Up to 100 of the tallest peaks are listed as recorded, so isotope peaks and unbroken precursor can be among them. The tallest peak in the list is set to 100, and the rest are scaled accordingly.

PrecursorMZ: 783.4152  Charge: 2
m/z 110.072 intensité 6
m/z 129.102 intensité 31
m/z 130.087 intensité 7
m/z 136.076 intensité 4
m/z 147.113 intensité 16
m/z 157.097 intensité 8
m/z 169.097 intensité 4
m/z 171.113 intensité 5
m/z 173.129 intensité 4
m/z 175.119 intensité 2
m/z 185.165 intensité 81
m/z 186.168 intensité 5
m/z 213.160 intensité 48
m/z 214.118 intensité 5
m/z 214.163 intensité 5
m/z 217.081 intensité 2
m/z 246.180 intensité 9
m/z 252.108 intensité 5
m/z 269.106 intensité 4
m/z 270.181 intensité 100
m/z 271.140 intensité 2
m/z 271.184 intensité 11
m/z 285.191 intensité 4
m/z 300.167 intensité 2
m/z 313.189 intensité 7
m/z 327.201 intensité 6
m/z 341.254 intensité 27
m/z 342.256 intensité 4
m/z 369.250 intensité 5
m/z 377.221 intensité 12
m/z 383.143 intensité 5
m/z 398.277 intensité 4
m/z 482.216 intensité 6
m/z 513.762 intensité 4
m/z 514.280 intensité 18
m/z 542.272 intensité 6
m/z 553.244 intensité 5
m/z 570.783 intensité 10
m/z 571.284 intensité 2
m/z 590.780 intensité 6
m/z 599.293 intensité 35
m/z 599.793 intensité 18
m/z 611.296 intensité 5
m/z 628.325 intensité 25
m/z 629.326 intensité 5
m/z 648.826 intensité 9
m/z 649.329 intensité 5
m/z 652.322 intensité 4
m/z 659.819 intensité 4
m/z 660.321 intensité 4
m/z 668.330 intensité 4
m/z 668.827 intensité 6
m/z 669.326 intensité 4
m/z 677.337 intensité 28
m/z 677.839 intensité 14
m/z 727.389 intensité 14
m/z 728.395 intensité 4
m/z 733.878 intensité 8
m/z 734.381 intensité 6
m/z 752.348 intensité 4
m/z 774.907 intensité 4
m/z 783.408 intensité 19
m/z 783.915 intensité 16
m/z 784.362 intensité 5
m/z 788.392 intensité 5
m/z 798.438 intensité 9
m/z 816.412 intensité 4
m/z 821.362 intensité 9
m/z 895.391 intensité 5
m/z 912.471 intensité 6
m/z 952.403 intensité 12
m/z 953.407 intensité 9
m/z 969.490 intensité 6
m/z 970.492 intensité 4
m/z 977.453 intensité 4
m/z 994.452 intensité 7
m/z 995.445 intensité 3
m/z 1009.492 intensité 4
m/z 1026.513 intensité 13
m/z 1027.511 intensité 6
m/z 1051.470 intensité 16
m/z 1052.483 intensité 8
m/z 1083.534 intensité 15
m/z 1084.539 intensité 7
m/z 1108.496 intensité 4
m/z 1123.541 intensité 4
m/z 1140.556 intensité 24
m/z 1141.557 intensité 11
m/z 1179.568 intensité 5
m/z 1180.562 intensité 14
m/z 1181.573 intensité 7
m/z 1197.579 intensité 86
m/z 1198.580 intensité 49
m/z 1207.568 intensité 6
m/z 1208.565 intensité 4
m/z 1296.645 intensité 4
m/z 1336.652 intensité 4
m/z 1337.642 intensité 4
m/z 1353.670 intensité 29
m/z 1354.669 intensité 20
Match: VIGVGGGGGNAVNHMVK
Confidence: 99%
Modifications: none
Molecular formula: C66H112N22O20S
Error: +0.9 ppm
Share of listed intensity explained: 82%
Cleavages seen: 15 of 16
Labelled peaks: immonium H = 110.072; y1-H2O = 129.102; y1-NH3 = 130.087; y1 = 147.113; GV internal = 157.097; IG internal = 171.113; a2 = 185.165; a2 M+1 = 186.168; b2 = 213.160; VN internal = 214.118; b2 M+1 = 214.163; y2 = 246.180; NH internal = 252.108; HM internal = 269.106; b3 = 270.181; GVGG internal = 271.140; b3 M+1 = 271.184; IGVG internal = 327.201; a4 = 341.254; a4 M+1 = 342.256; b4 = 369.250; y3 = 377.221; VNHM internal = 482.216; y10++ = 513.762; y4 = 514.280; y11++ = 542.272; y12++ = 570.783; y12++ M+1 = 571.284; y13-NH3++ = 590.780; y13++ = 599.293; y13++ M+1 = 599.793; y5-NH3 = 611.296; y5 = 628.325; y5 M+1 = 629.326; y14++ = 648.826; y14++ M+1 = 649.329; y15-NH3++ = 668.827; y15-NH3++ M+1 = 669.326; y15++ = 677.337; y15++ M+1 = 677.839; y6 = 727.389; y6 M+1 = 728.395; y16++ = 733.878; y16++ M+1 = 734.381; precursor-NH3++ = 774.907; precursor++ = 783.408; precursor++ M+1 = 783.915; y8 = 912.471; y9 = 969.490; y9 M+1 = 970.492; y10-NH3 = 1009.492; y10 = 1026.513; y10 M+1 = 1027.511; y11 = 1083.534; y11 M+1 = 1084.539; y12 = 1140.556; y12 M+1 = 1141.557; y13 = 1197.579; y13 M+1 = 1198.580; y14 = 1296.645; y15-NH3 = 1336.652; y15 = 1353.670; y15 M+1 = 1354.669

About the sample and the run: The digestion used trypsin. Mass spectrometer: Q Exactive.